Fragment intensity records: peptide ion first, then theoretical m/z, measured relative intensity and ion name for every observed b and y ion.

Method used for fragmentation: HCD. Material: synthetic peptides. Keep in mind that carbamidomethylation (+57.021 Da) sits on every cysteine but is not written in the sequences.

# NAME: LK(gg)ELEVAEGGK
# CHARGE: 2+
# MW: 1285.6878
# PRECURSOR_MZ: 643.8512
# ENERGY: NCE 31
	147.113 9 <y1>
	204.134 5 <y2>
	261.156 28 <y3>
	356.229 20 <b2>
	390.198 13 <y4>
	461.235 23 <y5>
	485.272 21 <b3>
	542.288 5 <b9++>
	560.304 17 <y6>
	598.356 7 <b4>
	689.346 25 <y7>
	727.398 7 <b5>
	802.430 36 <y8>
	826.467 8 <b6>
	897.504 4 <b7>
	931.473 100 <y9>
	1026.547 7 <b8>
	1083.568 2 <b9>

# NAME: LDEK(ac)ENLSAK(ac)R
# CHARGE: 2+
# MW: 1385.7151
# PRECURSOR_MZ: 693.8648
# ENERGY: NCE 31
	175.119 18 <y1>
	229.118 23 <b2>
	345.224 15 <y2>
	358.161 7 <b3>
	416.262 25 <y3>
	503.294 88 <y4>
	515.288 9 <y8++>
	528.266 14 <b4>
	579.809 2 <y9++>
	616.378 34 <y5>
	637.323 1 <y10++>
	657.309 5 <b5>
	730.421 80 <y6>
	771.352 6 <b6>
	859.463 100 <y7>
	884.436 4 <b7>
	1029.569 33 <y8>
	1158.611 14 <y9>
	1273.638 11 <y10>

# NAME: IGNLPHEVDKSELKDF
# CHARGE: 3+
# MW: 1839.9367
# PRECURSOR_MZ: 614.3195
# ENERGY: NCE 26
	166.086 13 <y1>
	171.113 28 <b2>
	281.113 17 <y2>
	285.156 74 <b3>
	381.201 4 <b7++>
	398.240 21 <b4>
	409.208 11 <y3>
	433.735 6 <y7++>
	491.248 2 <y8++>
	522.292 11 <y4>
	540.782 2 <y9++>
	552.296 4 <b10++>
	595.812 2 <b11++>
	605.304 2 <y10++>
	651.335 4 <y5>
	660.333 4 <b12++>
	673.833 13 <y11++>
	716.875 2 <b13++>
	722.359 100 <y12++>
	738.367 11 <y6>
	761.394 2 <b7>
	778.901 9 <y13++>
	780.923 6 <b14++>
	835.923 11 <y14++>
	864.434 40 <y15++>
	866.462 9 <y7>
	975.489 4 <b9>
	981.489 2 <y8>
	1080.557 2 <y9>
	1209.600 4 <y10>

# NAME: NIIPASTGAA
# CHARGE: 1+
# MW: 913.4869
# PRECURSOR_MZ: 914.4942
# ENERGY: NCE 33
	161.092 2 <y2>
	218.114 4 <y3>
	228.134 49 <b2>
	319.161 5 <y4>
	341.218 12 <b3>
	406.193 9 <y5>
	438.271 2 <b4>
	477.230 2 <y6>
	509.308 4 <b5>
	574.283 100 <y7>
	596.340 4 <b6>
	687.367 10 <y8>
	697.388 4 <b7>
	754.409 3 <b8>
	825.446 5 <b9>

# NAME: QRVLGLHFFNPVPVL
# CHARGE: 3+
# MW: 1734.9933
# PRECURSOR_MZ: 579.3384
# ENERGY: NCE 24
	132.102 7 <y1>
	231.170 2 <y2>
	328.223 75 <y3>
	402.746 1 <b7++>
	476.280 2 <b8++>
	549.814 3 <b9++>
	606.835 67 <b10++>
	655.362 28 <b11++>
	667.425 1 <b6>
	704.896 100 <b12++>
	753.422 1 <b13++>
	802.957 9 <b14++>
	1212.664 1 <b10>

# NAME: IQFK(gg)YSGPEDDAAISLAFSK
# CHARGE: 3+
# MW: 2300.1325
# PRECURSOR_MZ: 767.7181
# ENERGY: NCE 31
	147.113 8 <y1>
	234.145 28 <y2>
	242.150 82 <b2>
	381.213 41 <y3>
	389.218 12 <b3>
	452.250 41 <y4>
	454.266 2 <y9++>
	518.267 7 <b8++>
	565.334 21 <y5>
	631.356 7 <b4>
	640.301 11 <b10++>
	652.366 100 <y6>
	682.341 22 <y13++>
	697.815 3 <b11++>
	710.851 10 <y14++>
	733.333 4 <b12++>
	765.451 62 <y7>
	794.420 8 <b5>
	835.899 3 <y16++>
	836.488 59 <y8>
	881.452 6 <b6>
	907.525 31 <y9>
	938.473 8 <b7>
	956.968 6 <y17++>
	1022.552 23 <y10>
	1030.502 11 <y18++>
	1034.505 2 <b18++>
	1137.579 31 <y11>
	1266.621 11 <y12>
	1363.674 11 <y13>
	1420.695 14 <y14>
	1507.728 14 <y15>
	1670.791 12 <y16>

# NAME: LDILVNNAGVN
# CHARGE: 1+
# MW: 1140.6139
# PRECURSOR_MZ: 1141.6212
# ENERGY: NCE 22
	342.202 4 <b3>
	360.188 3 <y4>
	455.286 13 <b4>
	474.231 8 <y5>
	554.355 26 <b5>
	588.274 58 <y6>
	668.398 27 <b6>
	687.342 26 <y7>
	782.441 32 <b7>
	800.426 14 <y8>
	853.478 78 <b8>
	910.499 33 <b9>
	913.510 4 <y9>
	1009.568 100 <b10>

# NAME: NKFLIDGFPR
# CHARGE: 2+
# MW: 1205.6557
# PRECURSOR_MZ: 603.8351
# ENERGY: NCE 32
	175.119 7 <y1>
	272.172 15 <y2>
	390.214 12 <b3>
	476.262 40 <y4>
	503.298 31 <b4>
	546.814 9 <y9++>
	591.289 40 <y5>
	616.382 7 <b5>
	704.373 52 <y6>
	731.409 3 <b6>
	817.457 100 <y7>
	935.499 2 <b8>
	964.525 38 <y8>
	1092.620 4 <y9>

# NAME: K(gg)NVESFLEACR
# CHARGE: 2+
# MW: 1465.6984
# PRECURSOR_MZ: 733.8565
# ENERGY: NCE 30
	175.119 10 <y1>
	335.150 8 <y2>
	357.188 19 <b2>
	398.195 20 <y6++>
	406.187 26 <y3>
	456.257 29 <b3>
	535.229 24 <y4>
	585.299 9 <b4>
	648.313 25 <y5>
	672.331 4 <b5>
	795.382 29 <y6>
	819.400 6 <b6>
	882.414 75 <y7>
	932.484 5 <b7>
	1011.456 100 <y8>
	1061.526 4 <b8>
	1110.525 94 <y9>
	1224.568 40 <y10>

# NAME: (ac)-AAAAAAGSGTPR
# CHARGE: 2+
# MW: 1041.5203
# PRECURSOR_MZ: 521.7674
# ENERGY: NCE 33
	175.119 16 <y1>
	185.092 57 <b2>
	256.129 100 <b3>
	272.172 20 <y2>
	327.166 94 <b4>
	373.219 5 <y3>
	398.203 46 <b5>
	430.241 12 <y4>
	469.241 9 <b6>
	517.273 14 <y5>
	526.262 4 <b7>
	574.294 73 <y6>
	645.331 58 <y7>
	716.369 58 <y8>
	787.406 36 <y9>
	858.443 5 <y10>
	929.480 2 <y11>

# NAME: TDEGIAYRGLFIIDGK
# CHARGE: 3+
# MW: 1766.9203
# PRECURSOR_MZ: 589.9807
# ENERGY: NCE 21
	204.134 6 <y2>
	217.082 36 <b2>
	346.124 12 <b3>
	403.146 6 <b4>
	432.245 3 <y4>
	509.806 3 <y9++>
	516.230 6 <b5>
	538.772 3 <b10++>
	545.329 3 <y5>
	591.338 12 <y10++>
	626.856 55 <y11++>
	683.398 11 <y12++>
	692.398 6 <y6>
	711.909 58 <y13++>
	776.430 100 <y14++>
	782.904 2 <b14++>
	833.944 22 <y15++>
	862.503 2 <y8>

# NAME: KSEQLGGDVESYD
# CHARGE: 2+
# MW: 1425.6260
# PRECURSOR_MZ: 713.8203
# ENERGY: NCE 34
	134.045 14 <y1>
	216.134 7 <b2>
	297.108 100 <y2>
	345.177 6 <b3>
	384.140 11 <y3>
	408.198 7 <b8++>
	457.733 2 <b9++>
	473.235 12 <b4>
	513.183 2 <y4>
	522.254 2 <b10++>
	565.770 2 <b11++>
	586.320 26 <b5>
	643.341 10 <b6>
	647.302 4 <b12++>
	700.362 11 <b7>
	815.389 85 <b8>
	914.458 43 <b9>
	1043.500 35 <b10>
	1130.532 29 <b11>